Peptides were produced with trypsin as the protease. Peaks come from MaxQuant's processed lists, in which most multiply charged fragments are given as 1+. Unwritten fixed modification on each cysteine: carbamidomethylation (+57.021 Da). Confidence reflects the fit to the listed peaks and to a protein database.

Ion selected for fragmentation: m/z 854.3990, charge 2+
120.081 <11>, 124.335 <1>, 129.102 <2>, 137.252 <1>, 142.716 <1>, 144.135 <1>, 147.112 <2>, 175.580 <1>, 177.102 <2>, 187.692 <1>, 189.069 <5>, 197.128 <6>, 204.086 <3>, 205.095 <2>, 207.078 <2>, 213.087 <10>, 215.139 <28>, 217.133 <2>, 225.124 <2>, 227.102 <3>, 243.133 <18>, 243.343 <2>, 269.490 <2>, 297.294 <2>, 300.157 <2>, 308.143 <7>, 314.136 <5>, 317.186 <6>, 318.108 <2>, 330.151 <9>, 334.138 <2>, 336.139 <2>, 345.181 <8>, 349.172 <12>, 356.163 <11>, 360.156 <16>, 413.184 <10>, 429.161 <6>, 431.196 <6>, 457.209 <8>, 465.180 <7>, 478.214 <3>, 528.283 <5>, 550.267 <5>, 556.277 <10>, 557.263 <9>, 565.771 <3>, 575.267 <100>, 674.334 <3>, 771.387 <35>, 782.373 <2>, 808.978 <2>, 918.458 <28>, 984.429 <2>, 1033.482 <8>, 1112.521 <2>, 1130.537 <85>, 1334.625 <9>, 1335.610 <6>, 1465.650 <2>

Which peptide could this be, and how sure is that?
EIMGFPDFPVPESDK (prob. 0.99)

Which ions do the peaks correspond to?
120.081	imm(F)
129.102	y_1-H2O
147.112	y_1
177.102	internal-GF-CO
189.069	internal-MG
197.128	internal-PV
205.095	internal-GF
213.087	internal-PD
215.139	a_2
225.124	b_2-H2O
227.102	internal-PE
243.133	b_2
314.136	internal-PES
336.139	internal-MGF
349.172	y_3
356.163	b_3-H2O
360.156	internal-FPD
413.184	b_4-H2O
429.161	internal-PESD
431.196	b_4
457.209	internal-PDFP
478.214	y_4
556.277	internal-PDFPV
565.771	y_10 2+
575.267	y_5
674.334	y_6
771.387	y_7
918.458	y_8
1033.482	y_9
1112.521	y_10-H2O
1130.537	y_10
1334.625	y_12

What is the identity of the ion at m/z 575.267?
At m/z 575.267: y_5, corresponding to the last 5 residues (PESDK), charge 1+.

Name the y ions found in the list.
y1, y3, y4, y5, y6, y7, y8, y9, y10 and y12.

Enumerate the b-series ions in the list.
b2 and b4.